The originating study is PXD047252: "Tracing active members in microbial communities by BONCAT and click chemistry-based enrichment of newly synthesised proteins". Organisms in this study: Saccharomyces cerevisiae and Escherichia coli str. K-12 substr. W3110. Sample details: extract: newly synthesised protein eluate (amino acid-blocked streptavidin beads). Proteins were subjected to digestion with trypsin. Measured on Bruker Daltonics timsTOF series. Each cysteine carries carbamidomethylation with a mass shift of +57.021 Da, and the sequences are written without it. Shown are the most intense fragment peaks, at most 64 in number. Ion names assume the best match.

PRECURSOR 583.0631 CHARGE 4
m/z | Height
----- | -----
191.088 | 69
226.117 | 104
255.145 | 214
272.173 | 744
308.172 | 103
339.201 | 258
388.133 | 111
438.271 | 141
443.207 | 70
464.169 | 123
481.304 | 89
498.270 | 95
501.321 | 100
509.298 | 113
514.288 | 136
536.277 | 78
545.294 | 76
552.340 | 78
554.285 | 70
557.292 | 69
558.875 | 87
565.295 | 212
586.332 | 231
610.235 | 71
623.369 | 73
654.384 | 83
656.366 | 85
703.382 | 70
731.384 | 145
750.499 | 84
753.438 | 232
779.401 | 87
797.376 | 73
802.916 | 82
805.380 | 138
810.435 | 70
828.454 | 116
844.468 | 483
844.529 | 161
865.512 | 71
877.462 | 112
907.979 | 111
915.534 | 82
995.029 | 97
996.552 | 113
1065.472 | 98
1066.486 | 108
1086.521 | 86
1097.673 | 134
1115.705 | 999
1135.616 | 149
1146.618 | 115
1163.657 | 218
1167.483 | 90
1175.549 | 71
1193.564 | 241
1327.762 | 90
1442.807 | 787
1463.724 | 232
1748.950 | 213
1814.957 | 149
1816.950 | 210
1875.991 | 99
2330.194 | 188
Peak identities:
b2-H2O: 226.117
y2-NH3: 255.145
y2: 272.173
PLGA internal: 339.201
EEE internal: 388.133
PLGAV internal: 438.271
y4-NH3: 498.270
b6-NH3: 565.295
y5: 586.332
y7-H2O: 810.435
y7: 828.454
b9: 865.512
b17^2: 907.979
y18^2: 995.029
y9: 1086.521
b17: 1814.957
y17: 1875.991
Best hit: DKPLGAVALKSYEEELAKDPR
Confidence: fairly confident, 90%
Monoisotopic mass: 2328.2325 Da
Mass error: -4.0 ppm
Intensity explained: 28%
Bond coverage: 8 of 20
From protein: Maltose/maltodextrin-binding periplasmic protein (malE, P0AEY0)
Protein positions: 322-342
Organism: Escherichia coli
Precursor neutral mass: 2328.223 Da
Residues whose order the peaks leave open: D1-P3, G5-L9, K10-Y12, E15-L16, K18-D19, P20-R21